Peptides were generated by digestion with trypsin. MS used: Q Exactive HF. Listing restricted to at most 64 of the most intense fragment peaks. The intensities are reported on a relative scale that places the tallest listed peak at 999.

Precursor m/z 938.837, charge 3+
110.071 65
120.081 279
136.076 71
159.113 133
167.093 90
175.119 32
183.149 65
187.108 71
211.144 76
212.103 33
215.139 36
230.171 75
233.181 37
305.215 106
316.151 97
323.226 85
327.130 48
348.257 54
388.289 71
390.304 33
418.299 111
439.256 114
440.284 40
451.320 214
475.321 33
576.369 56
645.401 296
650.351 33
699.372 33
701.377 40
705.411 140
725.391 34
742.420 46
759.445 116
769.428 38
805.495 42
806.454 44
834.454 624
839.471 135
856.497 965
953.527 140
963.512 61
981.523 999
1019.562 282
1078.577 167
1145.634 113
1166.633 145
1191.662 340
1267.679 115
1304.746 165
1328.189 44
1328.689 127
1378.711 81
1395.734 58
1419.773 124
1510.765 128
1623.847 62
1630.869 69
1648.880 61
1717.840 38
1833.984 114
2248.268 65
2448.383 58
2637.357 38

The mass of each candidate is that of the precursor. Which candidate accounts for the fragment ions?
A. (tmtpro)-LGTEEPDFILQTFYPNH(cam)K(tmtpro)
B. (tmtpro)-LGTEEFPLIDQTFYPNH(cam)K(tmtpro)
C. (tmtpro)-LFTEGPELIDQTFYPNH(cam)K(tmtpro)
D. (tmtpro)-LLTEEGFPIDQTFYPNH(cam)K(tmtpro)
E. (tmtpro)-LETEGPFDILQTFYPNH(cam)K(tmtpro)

Choice B ((tmtpro)-LGTEEFPLIDQTFYPNH(cam)K(tmtpro)). Looking at matched b and y ions, we get 15 for A, 22 for B, 16 for C, 15 for D and 13 for E.

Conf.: 90%
Labelled peaks: 451.320 [y1 +K(tmtpro)]; 645.401 [y2 +H(cam)]; 759.445 [y3 +N]; 856.497 [y4 +P]; 1019.562 [y5 +Y]; 1166.633 [y6 +F]; 1267.679 [y7 +T]; 1395.734 [y8 +Q]; 1510.765 [y9 +D]; 1623.847 [y10 +I]; 1833.984 [y12 +PL]; 418.299 [b1 +(tmtpro)-L]; 475.321 [b2 +G]; 576.369 [b3 +T]; 705.411 [b4 +E]; 834.454 [b5 +E]; 981.523 [b6 +F]; 1078.577 [b7 +P]; 1191.662 [b8 +L]; 1304.746 [b9 +I]; 1419.773 [b10 +D]; 1648.880 [b12 +QT]; 742.420 [y3-17]; 839.471 [y4-17]; 1378.711 [y8-17]; 963.512 [b6-18]; 1630.869 [b12-18]; 390.304 [a1]; 806.454 [a5]; 953.527 [a6]; 183.149 [PL-28 internal]; 211.144 [PL internal]; 212.103 [PN internal]; 439.256 [PLID internal]; 110.071 [imm H]; 120.081 [imm F]; 136.076 [imm Y]; 305.215 [tag ion]